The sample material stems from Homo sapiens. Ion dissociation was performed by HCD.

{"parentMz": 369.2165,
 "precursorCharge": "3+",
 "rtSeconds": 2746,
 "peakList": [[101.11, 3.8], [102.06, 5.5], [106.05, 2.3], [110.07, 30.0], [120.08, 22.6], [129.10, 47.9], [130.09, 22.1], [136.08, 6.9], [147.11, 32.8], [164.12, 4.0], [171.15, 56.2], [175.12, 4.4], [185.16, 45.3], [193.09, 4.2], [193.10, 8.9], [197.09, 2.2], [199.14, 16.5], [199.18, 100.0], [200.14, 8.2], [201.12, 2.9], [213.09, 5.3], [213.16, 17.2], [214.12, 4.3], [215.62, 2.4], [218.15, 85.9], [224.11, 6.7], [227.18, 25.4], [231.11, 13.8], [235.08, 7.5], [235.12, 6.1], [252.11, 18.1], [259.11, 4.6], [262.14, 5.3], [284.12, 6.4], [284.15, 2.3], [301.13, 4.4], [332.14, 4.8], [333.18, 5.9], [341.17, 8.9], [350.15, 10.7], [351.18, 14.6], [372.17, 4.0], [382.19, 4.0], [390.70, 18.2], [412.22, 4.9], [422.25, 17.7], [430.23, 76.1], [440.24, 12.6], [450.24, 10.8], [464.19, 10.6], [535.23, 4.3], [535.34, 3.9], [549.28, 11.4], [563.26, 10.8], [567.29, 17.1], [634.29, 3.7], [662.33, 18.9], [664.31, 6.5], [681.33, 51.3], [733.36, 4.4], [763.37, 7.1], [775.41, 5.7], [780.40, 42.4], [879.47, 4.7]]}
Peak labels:
| m/z | ion |
|---|---|
| 147.11 | y1 |
| 218.15 | y2 |
| 333.18 | y3 |
| 430.23 | y4 |
| 215.62 | y4^2 |
| 567.29 | y5 |
| 284.15 | y5^2 |
| 681.33 | y6 |
| 341.17 | y6^2 |
| 780.40 | y7 |
| 390.70 | y7^2 |
| 879.47 | y8 |
| 440.24 | y8^2 |
| 227.18 | b2 |
| 129.10 | y1-18 |
| 130.09 | y1-17 |
| 200.14 | y2-18 |
| 201.12 | y2-17 |
| 412.22 | y4-18 |
| 549.28 | y5-18 |
| 664.31 | y6-17 |
| 763.37 | y7-17 |
| 382.19 | y7-17^2 |
| 199.18 | a2 |
| 171.15 | internal VV-28 |
| 185.16 | internal LV-28 |
| 199.14 | internal VV |
| 213.09 | internal PD |
| 213.16 | internal LV |
| 214.12 | internal VN |
| 224.11 | internal NH-28 |
| 235.12 | internal HP |
| 252.11 | internal NH |
| 284.12 | internal PDA |
| 350.15 | internal HPD |
| 351.18 | internal VNH |
| 450.24 | internal VVNH |
| 464.19 | internal NHPD |
| 101.11 | immonium K |
| 110.07 | immonium H |
Proposed peptides:
#1 LLVVNHPDAK, 99%
Elemental formula: C50H84N14O14; Theoretical neutral mass: 1104.6291 Da; Mass error: -1.3 ppm; Taxon: Homo sapiens; Neutral mass: 1104.628 Da; Residues whose order the peaks leave open: none